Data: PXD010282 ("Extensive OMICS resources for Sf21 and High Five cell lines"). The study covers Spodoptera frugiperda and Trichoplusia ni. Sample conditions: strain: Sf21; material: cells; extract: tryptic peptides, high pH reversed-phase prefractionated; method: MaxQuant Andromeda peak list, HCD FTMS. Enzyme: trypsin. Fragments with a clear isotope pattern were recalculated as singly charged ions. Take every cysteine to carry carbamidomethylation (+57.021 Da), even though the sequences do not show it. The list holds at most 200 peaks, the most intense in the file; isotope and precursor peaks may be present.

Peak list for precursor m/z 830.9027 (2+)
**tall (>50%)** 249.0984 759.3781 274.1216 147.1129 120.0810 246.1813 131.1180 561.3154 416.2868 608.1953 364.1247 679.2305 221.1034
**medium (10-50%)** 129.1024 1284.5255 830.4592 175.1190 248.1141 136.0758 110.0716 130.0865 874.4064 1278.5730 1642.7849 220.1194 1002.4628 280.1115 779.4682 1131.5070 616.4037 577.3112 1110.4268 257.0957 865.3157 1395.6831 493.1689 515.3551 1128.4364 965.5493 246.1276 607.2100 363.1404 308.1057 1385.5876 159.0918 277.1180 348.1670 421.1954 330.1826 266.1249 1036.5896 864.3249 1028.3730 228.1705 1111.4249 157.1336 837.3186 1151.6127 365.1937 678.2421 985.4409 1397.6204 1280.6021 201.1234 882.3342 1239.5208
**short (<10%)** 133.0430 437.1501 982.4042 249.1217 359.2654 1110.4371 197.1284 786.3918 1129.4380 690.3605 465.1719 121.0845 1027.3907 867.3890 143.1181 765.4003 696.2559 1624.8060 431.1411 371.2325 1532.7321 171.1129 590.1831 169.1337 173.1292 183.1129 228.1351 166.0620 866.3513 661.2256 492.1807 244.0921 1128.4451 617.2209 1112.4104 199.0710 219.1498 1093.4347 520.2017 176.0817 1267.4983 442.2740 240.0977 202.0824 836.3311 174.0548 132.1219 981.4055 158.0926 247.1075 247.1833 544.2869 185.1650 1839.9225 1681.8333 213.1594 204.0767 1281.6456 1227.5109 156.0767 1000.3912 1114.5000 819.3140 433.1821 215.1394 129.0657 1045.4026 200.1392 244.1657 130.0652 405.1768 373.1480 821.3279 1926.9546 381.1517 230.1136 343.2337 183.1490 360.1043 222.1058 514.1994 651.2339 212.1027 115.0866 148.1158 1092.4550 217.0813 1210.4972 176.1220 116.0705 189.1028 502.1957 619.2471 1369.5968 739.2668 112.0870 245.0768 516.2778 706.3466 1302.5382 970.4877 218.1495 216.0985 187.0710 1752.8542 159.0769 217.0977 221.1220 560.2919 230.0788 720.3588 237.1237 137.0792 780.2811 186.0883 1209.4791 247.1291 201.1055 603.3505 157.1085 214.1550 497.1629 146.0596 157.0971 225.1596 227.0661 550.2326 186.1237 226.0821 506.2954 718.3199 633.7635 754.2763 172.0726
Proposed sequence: QHDEDAWYTVGIVK, 99%
Precursor mass error: +0.9 ppm | Explained intensity: 46% | Measured neutral mass: 1659.791 Da
Fragment annotation:
m/z 249.10: b2-NH3
m/z 147.11: y1
m/z 246.18: y2
m/z 416.29: y4
m/z 608.20: b5-NH3
m/z 364.12: b3-NH3
m/z 679.23: b6-NH3
m/z 129.10: y1-H2O
m/z 1284.53: b11-H2O
m/z 248.11: b2-H2O
m/z 136.08: imm Y
m/z 110.07: imm H
m/z 130.09: y1-NH3
m/z 779.47: y7
m/z 616.40: y6
m/z 865.32: b7-NH3
m/z 1395.68: y12
m/z 493.17: b4-NH3
m/z 515.36: y5
m/z 1128.44: b9-H2O
m/z 965.55: y8
m/z 607.21: b5-H2O
m/z 363.14: b3-H2O
m/z 159.09: imm W
m/z 266.12: b2
m/z 1036.59: y9
m/z 864.32: b7-H2O
m/z 1028.37: b8-NH3
m/z 228.17: y2-H2O
m/z 1151.61: y10
m/z 678.24: b6-H2O
m/z 1397.62: b12-H2O
m/z 201.12: int. TV
m/z 882.33: b7
m/z 359.27: y3
m/z 1129.44: b9-H2O isotope
m/z 1027.39: b8-H2O
m/z 143.12: int. GI-CO
m/z 696.26: b6
m/z 431.14: int. DEDA
m/z 1532.73: y13
m/z 171.11: int. GI
m/z 173.13: int. TV-CO
m/z 183.11: int. TV-H2O
m/z 492.18: b4-H2O
m/z 247.18: y2 isotope
m/z 185.17: int. IV-CO
m/z 213.16: int. IV
m/z 1227.51: b10-H2O
m/z 1045.40: b8
m/z 373.15: int. DAW
m/z 381.15: b3
m/z 360.10: int. DED
m/z 514.20: b8-H2O^2+
m/z 148.12: y1 isotope
m/z 217.08: int. DE-CO
m/z 502.20: int. EDAW
m/z 245.08: int. DE
m/z 1302.54: b11
m/z 187.07: int. DA
m/z 159.08: int. DA-CO
m/z 137.08: imm Y isotope
m/z 497.16: int. HDED
m/z 157.10: int. VG
m/z 227.07: int. DE-H2O